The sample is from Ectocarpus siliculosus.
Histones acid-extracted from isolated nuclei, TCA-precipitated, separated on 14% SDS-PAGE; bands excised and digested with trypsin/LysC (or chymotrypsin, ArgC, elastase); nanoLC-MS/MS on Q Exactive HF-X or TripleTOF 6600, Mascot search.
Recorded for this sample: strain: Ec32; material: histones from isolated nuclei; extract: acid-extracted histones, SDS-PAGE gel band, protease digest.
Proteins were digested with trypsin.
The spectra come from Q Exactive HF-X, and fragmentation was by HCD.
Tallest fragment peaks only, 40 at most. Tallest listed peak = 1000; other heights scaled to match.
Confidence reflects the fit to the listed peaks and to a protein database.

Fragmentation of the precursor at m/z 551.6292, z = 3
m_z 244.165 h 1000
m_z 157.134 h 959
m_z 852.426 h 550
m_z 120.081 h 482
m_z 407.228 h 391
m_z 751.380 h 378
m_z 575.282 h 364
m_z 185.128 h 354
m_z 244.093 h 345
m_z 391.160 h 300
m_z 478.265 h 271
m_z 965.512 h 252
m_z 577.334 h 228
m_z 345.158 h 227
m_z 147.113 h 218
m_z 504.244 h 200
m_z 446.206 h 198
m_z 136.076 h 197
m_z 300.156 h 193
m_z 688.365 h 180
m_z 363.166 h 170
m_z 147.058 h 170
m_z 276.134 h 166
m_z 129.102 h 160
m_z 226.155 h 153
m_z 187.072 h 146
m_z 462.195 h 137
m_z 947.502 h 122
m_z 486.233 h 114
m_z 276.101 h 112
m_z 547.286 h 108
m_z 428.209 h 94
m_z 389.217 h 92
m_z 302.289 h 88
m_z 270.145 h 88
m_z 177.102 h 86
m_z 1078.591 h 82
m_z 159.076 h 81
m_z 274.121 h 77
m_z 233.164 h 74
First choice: ALDAGFILTC[Propionamide]VAYPK
Confidence in the match: good
Molecular formula: C77H121N17O21S | Cleavages seen: 12 of 14 | Source protein: Ferredoxin (petF, D1J717) | Protein positions: 72-86 | Stretches of unproven order: A1-L2, A4-G5
Annotated peaks: [(120.081, "F immonium"), (129.102, "y1-H2O"), (136.076, "Y immonium"), (147.113, "y1"), (157.134, "a2"), (159.076, "internal-DA-CO"), (185.128, "b2"), (187.072, "internal-DA"), (226.155, "y2-H2O"), (244.093, "internal-DAG"), (244.165, "y2"), (274.121, "internal-C[Propionamide]V"), (276.101, "internal-TC[Propionamide]"), (276.134, "internal-AGF"), (300.156, "b3"), (345.158, "internal-C[Propionamide]VA"), (389.217, "y3-H2O"), (391.160, "internal-DAGF"), (407.228, "y3"), (428.209, "b5"), (446.206, "internal-TC[Propionamide]VA"), (478.265, "y4"), (547.286, "a6"), (575.282, "b6"), (577.334, "y5"), (688.365, "b7"), (751.380, "y6"), (852.426, "y7"), (947.502, "y8-H2O"), (965.512, "y8"), (1078.591, "y9")]